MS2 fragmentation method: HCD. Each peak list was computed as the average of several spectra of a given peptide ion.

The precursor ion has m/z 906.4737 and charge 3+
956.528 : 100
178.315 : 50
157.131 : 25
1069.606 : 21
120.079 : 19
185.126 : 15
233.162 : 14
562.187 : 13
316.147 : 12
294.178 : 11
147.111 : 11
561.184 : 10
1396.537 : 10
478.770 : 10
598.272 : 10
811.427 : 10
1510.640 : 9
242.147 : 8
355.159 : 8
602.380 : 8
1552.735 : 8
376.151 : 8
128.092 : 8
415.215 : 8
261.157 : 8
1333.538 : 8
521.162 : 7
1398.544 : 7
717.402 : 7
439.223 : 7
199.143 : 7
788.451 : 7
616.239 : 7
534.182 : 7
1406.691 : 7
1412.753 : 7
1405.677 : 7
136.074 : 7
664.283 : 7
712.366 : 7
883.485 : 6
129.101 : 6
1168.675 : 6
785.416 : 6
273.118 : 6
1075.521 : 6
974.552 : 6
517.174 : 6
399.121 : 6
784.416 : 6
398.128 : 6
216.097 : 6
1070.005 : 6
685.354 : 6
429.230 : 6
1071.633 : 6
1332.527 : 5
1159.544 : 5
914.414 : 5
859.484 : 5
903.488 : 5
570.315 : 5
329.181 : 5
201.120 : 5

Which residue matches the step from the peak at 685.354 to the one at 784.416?
The residue mass of valine (V) is 99.068, which matches the gap of 99.062.

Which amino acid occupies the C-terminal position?
Lysine (K).

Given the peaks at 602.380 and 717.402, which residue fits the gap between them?
Gap of 115.022 observed, consistent with residue mass 115.027 for aspartate (D).

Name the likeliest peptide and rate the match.
ALGSQIDVVEM[Oxidation]FDQVIPAADKDIVK
Match probability: 99%
Close rivals: nothing close

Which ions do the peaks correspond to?
| m/z | ion |
|---|---|
| 120.079 | immonium F |
| 129.101 | y1-H2O |
| 147.111 | y1 |
| 157.131 | a2 |
| 185.126 | b2 |
| 199.143 | int VV |
| 216.097 | int SQ |
| 242.147 | b3 |
| 273.118 | int GSQ |
| 329.181 | b4 |
| 355.159 | int PAAD |
| 376.151 | int VEM[Oxidation] |
| 439.223 | b5-H2O |
| 478.770 | y9²⁺ |
| 570.315 | b6 |
| 598.272 | int PAADKD |
| 602.380 | y5 |
| 685.354 | b7 |
| 717.402 | y6 |
| 784.416 | b8 |
| 788.451 | y7 |
| 859.484 | y8 |
| 883.485 | b9 |
| 956.528 | y9 |
| 1069.606 | y10 |
| 1159.544 | b11 |
| 1168.675 | y11 |